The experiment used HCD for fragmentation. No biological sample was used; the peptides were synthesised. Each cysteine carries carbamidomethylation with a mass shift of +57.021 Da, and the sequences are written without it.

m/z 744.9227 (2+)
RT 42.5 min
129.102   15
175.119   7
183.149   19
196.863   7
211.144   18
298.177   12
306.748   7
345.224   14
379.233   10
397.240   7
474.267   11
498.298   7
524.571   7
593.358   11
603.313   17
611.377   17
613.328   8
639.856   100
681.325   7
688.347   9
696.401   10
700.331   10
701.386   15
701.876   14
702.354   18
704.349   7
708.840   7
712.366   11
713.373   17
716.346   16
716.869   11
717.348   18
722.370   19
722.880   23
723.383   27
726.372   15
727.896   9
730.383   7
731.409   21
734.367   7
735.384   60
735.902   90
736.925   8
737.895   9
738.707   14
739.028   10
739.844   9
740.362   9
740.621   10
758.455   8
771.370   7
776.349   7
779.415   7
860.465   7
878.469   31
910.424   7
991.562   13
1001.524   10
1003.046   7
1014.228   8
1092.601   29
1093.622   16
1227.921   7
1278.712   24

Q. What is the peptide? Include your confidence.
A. PISVTLFKEELGR
Confidence in the match: confident, 99%

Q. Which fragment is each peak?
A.
- 175.119: y1
- 345.224: y3
- 474.267: y4
- 603.313: y5
- 731.409: y6
- 878.469: y7
- 991.562: y8
- 1092.601: y9
- 1278.712: y11
- 639.856: y11++
- 696.401: y12++
- 211.144: b2
- 298.177: b3
- 397.240: b4
- 498.298: b5
- 611.377: b6
- 758.455: b7
- 860.465: y7-H2O
- 379.233: b4-H2O
- 593.358: b6-H2O
- 183.149: a2

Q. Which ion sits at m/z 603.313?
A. The ion y5 gives the peak at m/z 603.313; it corresponds to the last 5 residues (EELGR), charge 1+.